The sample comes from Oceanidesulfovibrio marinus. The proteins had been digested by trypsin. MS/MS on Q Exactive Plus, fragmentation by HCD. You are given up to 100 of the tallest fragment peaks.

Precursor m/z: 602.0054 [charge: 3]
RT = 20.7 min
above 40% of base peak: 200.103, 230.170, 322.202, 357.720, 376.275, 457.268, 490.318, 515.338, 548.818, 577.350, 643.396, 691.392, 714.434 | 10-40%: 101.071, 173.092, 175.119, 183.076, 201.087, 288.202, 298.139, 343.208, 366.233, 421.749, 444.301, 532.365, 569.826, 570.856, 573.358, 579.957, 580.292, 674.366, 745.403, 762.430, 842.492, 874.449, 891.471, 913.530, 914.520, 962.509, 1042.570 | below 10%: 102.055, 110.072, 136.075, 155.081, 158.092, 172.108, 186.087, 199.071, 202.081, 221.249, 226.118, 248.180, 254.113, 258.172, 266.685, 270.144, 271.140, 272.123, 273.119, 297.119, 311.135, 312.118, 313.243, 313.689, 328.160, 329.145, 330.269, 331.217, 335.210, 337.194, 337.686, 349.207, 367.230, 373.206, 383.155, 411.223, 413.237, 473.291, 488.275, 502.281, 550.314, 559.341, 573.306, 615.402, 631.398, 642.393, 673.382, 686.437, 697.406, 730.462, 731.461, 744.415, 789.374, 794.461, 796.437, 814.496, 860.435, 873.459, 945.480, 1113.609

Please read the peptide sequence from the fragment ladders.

The precursor ion at m/z 602.0054 carries charge 3+, so its neutral mass is 1802.994 Da.

The y ions, taken from the C-terminus, build up from water plus a proton (19.018):
y1 376.275: +357.257 = K(+229.16)
y2 490.318: +114.043 = N
y3 577.350: +87.032 = S
y4 691.392: +114.042 = N
y5 762.430: +71.038 = A
y6 891.471: +129.041 = E
y7 962.509: +71.038 = A
Step from the final y ion to the whole peptide (MH+): 841.49 = a stretch that the mass alone does not identify

b series, read from the N-terminus, beginning at a proton (1.007):
b1 331.217: +330.210 = T with the terminal +229.16
b2 444.301: +113.084 = L/I
b3 515.338: +71.037 = A
b4 643.396: +128.058 = Q
b5 714.434: +71.038 = A
b6 842.492: +128.058 = Q
b7 913.530: +71.038 = A
b8 1042.570: +129.040 = E
b9 1113.609: +71.039 = A

It matches [TMT6plex]-TLAQAQAEANSNK[TMT6plex], which is 1802.989 Da by calculation. Note that the steps do not separate L from I.

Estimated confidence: very strong, 99%
Identified fragments: 376.275 = y1; 490.318 = y2; 577.350 = y3; 691.392 = y4; 762.430 = y5; 891.471 = y6; 962.509 = y7; 331.217 = b1; 444.301 = b2; 515.338 = b3; 643.396 = b4; 714.434 = b5; 842.492 = b6; 913.530 = b7; 1042.570 = b8; 1113.609 = b9; 473.291 = y2-NH3; 559.341 = y3-H2O; 673.382 = y4-H2O; 674.366 = y4-NH3; 337.194 = y4-H2O(2+); 337.686 = y4-NH3(2+); 744.415 = y5-H2O; 745.403 = y5-NH3; 373.206 = y5-NH3(2+); 873.459 = y6-H2O; 874.449 = y6-NH3; 945.480 = y7-NH3; 697.406 = b5-NH3; 615.402 = a4; 686.437 = a5; 814.496 = a6; 158.092 = internal AN-CO; 172.108 = internal AQ-CO; 173.092 = internal AE-CO; 183.076 = internal AE-H2O; 186.087 = internal AN; 200.103 = internal AQ; 201.087 = internal AE; 202.081 = internal NS; 254.113 = internal AEA-H2O; 271.140 = internal AQA; 272.123 = internal AEA; 273.119 = internal ANS; 311.135 = internal QAE-H2O; 328.160 = internal QAQ; 329.145 = internal QAE; 101.071 = immonium Q; 102.055 = immonium E; 230.170 = whole tag